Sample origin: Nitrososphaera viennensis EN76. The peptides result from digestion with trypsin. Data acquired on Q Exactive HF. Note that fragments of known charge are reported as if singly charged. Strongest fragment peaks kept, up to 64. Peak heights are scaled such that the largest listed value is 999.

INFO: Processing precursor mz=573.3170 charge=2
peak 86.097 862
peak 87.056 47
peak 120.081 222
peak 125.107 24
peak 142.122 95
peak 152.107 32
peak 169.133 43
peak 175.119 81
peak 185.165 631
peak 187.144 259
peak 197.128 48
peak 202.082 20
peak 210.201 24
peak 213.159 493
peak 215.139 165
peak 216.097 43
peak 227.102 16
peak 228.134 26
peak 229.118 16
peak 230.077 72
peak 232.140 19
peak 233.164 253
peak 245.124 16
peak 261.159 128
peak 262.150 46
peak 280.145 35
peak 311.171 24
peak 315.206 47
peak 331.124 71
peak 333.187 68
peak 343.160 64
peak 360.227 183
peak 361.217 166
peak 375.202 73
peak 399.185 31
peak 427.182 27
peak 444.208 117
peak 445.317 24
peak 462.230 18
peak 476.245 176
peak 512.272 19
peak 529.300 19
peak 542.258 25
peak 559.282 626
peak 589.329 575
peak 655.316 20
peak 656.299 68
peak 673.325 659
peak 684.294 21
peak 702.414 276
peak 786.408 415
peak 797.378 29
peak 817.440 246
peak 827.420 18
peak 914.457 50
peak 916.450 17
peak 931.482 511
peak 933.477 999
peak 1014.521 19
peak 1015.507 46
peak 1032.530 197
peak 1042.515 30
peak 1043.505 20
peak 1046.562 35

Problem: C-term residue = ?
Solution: R, that is, arginine.

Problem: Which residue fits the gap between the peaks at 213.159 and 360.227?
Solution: The residue matching the gap of 147.068 is phenylalanine (F), residue mass 147.068.

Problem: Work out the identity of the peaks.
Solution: y1 175.119 | y2 232.140 | y3 333.187 | y4 462.230 | y5 559.282 | y5^2+ 280.145 | y6 673.325 | y7 786.408 | y8 933.477 | y9 1046.562 | b2 213.159 | b3 360.227 | y5-NH3 542.258 | y6-H2O 655.316 | y6-NH3 656.299 | y8-NH3 916.450 | a2 185.165 | int PE 227.102 | int IN 228.134 | int IF-CO 233.164 | int IF 261.159 | int FIN 375.202 | Imm-L/I 86.097 | Imm-N 87.056 | Imm-F 120.081

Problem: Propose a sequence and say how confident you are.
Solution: VIFINPETGR
Match probability: 0.99

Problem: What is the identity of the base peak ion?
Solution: The m/z 933.477 peak is y8, meaning the last 8 residues (FINPETGR), charge 1+.

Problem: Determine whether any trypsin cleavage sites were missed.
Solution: Missed sites: 0.

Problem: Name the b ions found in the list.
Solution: b2 and b3.

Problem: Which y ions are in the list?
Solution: y1, y2, y3, y4, y5, y6, y7, y8 and y9.